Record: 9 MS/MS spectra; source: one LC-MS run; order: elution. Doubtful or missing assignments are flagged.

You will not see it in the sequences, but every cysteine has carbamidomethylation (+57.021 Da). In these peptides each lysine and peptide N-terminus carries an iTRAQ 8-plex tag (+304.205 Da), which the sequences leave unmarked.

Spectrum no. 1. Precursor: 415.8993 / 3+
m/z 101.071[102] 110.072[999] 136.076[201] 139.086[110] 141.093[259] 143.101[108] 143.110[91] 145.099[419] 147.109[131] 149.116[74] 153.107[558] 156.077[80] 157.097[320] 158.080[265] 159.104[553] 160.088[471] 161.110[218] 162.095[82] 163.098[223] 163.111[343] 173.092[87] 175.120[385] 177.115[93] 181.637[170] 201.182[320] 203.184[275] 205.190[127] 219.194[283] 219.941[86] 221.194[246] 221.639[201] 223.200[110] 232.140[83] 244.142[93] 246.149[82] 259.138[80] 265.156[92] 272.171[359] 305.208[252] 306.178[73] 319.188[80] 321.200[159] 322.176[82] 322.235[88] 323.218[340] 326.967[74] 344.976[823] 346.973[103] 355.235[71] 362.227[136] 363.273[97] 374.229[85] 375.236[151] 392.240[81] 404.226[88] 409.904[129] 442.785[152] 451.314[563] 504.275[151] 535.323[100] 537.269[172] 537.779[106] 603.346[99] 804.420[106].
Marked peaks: 175.120 = y1 +R | 375.236 = y3 +VT | 504.275 = y4 +E | 603.346 = y5 +V | 804.420 = y7 +SN | 221.639 = b1^2+ +H | 265.156 = b2^2+ +S | 322.176 = b3^2+ +N | 259.138 = y2-NH3 | 110.072 = immonium H
Plausible peptides:
* HSNVEVTR 0.80
Neutral mass: 1244.676 Da

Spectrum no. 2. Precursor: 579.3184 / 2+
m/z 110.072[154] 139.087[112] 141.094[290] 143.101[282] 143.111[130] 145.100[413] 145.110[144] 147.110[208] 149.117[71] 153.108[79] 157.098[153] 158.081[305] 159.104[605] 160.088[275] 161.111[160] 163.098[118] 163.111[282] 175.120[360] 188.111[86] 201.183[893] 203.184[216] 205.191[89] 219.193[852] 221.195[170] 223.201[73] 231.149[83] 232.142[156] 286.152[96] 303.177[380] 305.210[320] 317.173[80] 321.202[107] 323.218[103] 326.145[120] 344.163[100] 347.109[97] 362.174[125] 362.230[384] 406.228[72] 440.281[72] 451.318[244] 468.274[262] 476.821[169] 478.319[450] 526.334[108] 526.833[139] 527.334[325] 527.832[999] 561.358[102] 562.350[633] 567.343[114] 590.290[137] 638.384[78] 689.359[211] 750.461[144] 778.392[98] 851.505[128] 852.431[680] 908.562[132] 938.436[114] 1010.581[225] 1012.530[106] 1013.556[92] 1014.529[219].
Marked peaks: 175.120 = y1 +R | 303.177 = y2 +Q | 590.290 = y5 +ASE | 689.359 = y6 +V | 468.274 = b1 +Y | 567.343 = b2 +V | 638.384 = b3 +A | 286.152 = y2-NH3 | 440.281 = a1
Plausible peptides:
* YVASEQR picked at isotope +1 0.45
Neutral mass: 1156.622 Da (M+1 peak)

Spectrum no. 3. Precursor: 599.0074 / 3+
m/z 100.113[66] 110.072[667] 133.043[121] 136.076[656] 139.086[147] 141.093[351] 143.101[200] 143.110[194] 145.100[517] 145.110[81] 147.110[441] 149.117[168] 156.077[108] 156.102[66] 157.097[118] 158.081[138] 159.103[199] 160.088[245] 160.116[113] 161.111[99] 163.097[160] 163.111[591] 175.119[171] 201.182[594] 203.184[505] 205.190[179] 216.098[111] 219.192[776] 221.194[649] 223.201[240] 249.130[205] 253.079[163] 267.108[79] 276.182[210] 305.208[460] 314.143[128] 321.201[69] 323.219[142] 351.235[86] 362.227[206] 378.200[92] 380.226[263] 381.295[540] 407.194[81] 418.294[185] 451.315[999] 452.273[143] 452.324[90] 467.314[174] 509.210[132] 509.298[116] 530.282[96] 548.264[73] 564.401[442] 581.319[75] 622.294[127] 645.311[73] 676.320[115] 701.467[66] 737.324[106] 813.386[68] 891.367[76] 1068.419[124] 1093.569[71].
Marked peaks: 451.315 = y1 +K | 564.401 = y2 +L | 701.467 = y3 +H | 351.235 = y3^2+ | 581.319 = y7^2+ | 418.294 = b1 +L | 1093.569 = b7 | 110.072 = immonium H | 133.043 = immonium C(cam)
Plausible peptides:
* LTNTCQAHLK picked at isotope +1 0.80
* LTN(+0.98)TCQAHLK 0.15
The extra dalton could be deamidation or an isotope peak.
Neutral mass: 1794.000 Da (M+1 peak)

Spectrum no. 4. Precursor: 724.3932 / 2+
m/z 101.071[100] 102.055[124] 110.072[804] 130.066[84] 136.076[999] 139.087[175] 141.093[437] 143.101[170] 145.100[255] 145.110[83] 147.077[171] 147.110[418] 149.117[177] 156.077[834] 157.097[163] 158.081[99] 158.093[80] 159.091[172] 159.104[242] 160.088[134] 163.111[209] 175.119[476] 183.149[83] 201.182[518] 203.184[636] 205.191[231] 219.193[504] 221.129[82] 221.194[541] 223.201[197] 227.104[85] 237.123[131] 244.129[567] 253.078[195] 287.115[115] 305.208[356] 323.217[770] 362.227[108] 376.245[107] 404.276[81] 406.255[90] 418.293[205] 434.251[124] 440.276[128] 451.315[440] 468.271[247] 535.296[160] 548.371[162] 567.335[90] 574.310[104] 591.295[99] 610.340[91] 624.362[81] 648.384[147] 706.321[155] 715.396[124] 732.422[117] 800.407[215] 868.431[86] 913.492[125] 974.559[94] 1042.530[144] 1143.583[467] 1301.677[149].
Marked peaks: 175.119 = y1 +R | 574.310 = y4 +NVW | 800.407 = y6 +PE | 913.492 = y7 +L | 1042.530 = y8 +E | 406.255 = b1 +T | 535.296 = b2 +E | 648.384 = b3 +L | 158.093 = y1-NH3 | 715.396 = prec-H2O^2+ | 102.055 = immonium E | 159.091 = immonium W
Plausible peptides:
* TELPENVWR 0.70
Neutral mass: 1446.772 Da

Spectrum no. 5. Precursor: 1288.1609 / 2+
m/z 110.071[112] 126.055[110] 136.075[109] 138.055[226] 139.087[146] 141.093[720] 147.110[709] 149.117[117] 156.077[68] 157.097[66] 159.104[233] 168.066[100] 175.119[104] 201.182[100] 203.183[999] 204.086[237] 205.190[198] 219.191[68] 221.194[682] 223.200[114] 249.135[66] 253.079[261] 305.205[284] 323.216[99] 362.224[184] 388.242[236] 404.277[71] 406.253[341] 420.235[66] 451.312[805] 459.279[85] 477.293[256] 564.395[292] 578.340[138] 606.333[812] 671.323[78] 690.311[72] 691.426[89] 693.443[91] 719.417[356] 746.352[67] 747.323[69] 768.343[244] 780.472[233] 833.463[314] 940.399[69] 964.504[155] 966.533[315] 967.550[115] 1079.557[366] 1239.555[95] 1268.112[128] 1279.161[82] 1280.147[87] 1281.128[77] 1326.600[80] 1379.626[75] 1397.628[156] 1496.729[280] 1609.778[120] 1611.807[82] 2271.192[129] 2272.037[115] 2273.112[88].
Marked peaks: 451.312 = y1 +K | 564.395 = y2 +L | 693.443 = y3 +E | 780.472 = y4 +S | 966.533 = y6 +GE | 1611.807 = y12 | 406.253 = b1 +T | 477.293 = b2 +A | 606.333 = b3 +E | 719.417 = b4 +I | 833.463 = b5 +N | 964.504 = b6 +M | 1239.555 = b8 +DC | 1326.600 = b9 +S | 1397.628 = b10 +A | 1609.778 = b12 +VL | 459.279 = b2-H2O | 1379.626 = b10-H2O | 578.340 = a3 | 691.426 = a4 | 1279.161 = prec-H2O^2+
Plausible peptides:
* TAEINMDCSAVLGESELK 0.99
Calculated monoisotopic mass: 2574.3131 Da | Bonds covered: 14 of 17 | Neutral mass: 2574.307 Da

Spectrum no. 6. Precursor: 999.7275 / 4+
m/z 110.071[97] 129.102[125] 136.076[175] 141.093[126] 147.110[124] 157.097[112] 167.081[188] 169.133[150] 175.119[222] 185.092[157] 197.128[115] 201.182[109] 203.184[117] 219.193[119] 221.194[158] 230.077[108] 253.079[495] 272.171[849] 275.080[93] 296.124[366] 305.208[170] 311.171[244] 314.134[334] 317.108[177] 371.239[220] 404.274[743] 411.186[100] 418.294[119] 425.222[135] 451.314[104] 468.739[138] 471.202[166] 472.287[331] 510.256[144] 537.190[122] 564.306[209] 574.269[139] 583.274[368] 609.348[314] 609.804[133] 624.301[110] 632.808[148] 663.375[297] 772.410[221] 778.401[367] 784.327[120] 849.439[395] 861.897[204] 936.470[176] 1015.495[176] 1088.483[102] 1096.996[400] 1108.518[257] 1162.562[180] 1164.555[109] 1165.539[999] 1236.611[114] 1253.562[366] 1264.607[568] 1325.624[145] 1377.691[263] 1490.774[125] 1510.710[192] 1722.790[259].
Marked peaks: 175.119 = y1 +R | 272.171 = y2 +P | 371.239 = y3 +V | 472.287 = y4 +T | 609.348 = y5 +H | 772.410 = y6 +Y | 1015.495 = y8 +NE | 1162.562 = y9 +F | 1325.624 = y10 +Y | 1510.710 = y12 +GQ | 1722.790 = y14 +PD | 861.897 = y14^2+ | 1096.996 = y18^2+ | 1253.562 = y21^2+ +PSE | 404.274 = b1 +V | 564.306 = b2 +C | 663.375 = b3 +V | 778.401 = b4 +D | 849.439 = b5 +A | 936.470 = b6 +S | 1108.518 = b8 +GD | 1165.539 = b9 +G | 1264.607 = b10 +V | 1377.691 = b11 +L | 1490.774 = b12 +L | 1088.483 = y18-NH3^2+ | 1236.611 = a10 | 129.102 = internal GV-CO | 157.097 = internal GV | 167.081 = internal PS-H2O | 169.133 = internal PV-CO | 185.092 = internal PS | 197.128 = internal PV | 230.077 = internal GDG | 275.080 = internal NC | 296.124 = internal PSE-H2O | 311.171 = internal PVN | 314.134 = internal PSE | 317.108 = internal SGDG | 411.186 = internal PSEP | 471.202 = internal PVNC | 510.256 = internal PSEPV | 624.301 = internal PSEPVN | 110.071 = immonium H | 136.076 = immonium Y
Plausible peptides:
* VCVDASGDGVLLPSEPVNCPDGQYFNEYHTVPR 0.99
Calculated monoisotopic mass: 3994.8773 Da | Bonds covered: 23 of 32 | Neutral mass: 3994.881 Da

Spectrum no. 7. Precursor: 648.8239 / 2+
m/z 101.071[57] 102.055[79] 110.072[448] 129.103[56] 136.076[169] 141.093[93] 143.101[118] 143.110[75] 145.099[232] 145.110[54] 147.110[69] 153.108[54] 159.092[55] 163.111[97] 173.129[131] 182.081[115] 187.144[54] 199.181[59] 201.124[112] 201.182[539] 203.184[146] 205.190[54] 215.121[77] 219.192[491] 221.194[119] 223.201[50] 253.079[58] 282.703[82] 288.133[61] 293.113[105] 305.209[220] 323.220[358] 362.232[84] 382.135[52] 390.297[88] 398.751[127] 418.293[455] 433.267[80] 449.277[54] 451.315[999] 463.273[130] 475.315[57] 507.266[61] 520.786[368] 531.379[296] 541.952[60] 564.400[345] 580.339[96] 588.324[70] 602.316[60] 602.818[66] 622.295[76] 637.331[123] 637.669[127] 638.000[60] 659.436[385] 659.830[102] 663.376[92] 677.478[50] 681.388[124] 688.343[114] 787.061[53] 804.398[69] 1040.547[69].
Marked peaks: 182.081 = y1 +Y | 362.232 = b1 +G | 433.267 = b2 +A | 580.339 = b3 +F | 681.388 = b4 +T | 293.113 = y2-H2O | 663.376 = b4-H2O | 102.055 = immonium E | 136.076 = immonium Y
Plausible peptides:
* GAFTFGTEY 0.50
Neutral mass: 1295.633 Da

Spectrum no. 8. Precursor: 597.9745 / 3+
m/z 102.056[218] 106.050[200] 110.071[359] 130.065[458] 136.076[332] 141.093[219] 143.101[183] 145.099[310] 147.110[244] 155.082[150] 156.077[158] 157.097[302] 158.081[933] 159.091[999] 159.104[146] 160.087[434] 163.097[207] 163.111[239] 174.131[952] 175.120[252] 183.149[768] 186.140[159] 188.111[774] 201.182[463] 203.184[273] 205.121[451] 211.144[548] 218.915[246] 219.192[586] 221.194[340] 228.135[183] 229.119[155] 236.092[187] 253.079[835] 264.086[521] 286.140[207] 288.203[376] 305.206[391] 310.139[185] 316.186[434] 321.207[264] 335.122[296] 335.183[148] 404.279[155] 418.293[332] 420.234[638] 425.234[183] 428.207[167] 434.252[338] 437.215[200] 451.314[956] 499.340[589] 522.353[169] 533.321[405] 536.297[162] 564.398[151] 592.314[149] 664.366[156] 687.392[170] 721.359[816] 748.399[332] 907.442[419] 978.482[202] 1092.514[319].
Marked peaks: 106.050 = y1 +S | 316.186 = y3 +PI | 434.252 = b1 +E | 592.314 = b3 +TG | 721.359 = b4 +E | 907.442 = b5 +W | 978.482 = b6 +A | 1092.514 = b7 +N | 102.056 = immonium E | 159.091 = immonium W
Plausible peptides:
* ETGEWANLDGVPIS 0.99
Calculated monoisotopic mass: 1790.8993 Da | Bonds covered: 8 of 13 | Neutral mass: 1790.902 Da

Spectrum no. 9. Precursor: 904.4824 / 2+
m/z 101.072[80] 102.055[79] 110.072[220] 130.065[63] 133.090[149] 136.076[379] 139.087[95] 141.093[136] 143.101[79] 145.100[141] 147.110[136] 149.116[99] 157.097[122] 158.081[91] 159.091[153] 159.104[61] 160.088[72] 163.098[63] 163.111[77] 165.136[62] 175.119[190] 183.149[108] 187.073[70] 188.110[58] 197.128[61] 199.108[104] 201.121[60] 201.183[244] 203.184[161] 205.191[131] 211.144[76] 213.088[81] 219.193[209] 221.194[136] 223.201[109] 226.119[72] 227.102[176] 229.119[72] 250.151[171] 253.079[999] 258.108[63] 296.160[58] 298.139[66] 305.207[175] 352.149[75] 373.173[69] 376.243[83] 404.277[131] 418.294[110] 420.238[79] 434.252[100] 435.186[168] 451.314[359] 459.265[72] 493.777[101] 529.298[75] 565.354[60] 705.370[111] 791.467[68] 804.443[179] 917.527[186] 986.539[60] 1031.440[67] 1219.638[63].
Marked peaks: 404.277 = b1 +V | 705.370 = b4 +EGD | 804.443 = b5 +V | 917.527 = b6 +I | 1219.638 = b10 | 201.121 = y2-H2O | 986.539 = b7-H2O | 102.055 = immonium E
Plausible peptides:
* VEGDVISASGIDAALS 0.75
Neutral mass: 1806.950 Da

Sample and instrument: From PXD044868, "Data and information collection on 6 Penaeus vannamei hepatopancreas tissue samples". The analysed material came from Penaeus vannamei. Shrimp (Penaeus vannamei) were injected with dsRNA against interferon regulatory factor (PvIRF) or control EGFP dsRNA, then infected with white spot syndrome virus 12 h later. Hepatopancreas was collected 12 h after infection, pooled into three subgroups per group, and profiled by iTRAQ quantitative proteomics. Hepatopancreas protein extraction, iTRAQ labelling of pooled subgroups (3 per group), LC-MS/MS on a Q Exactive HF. Experimental condition: material: hepatopancreas; treatment: white spot syndrome virus infection; time: 12 h post infection. Protease used: trypsin. Acquired on Q Exactive HF.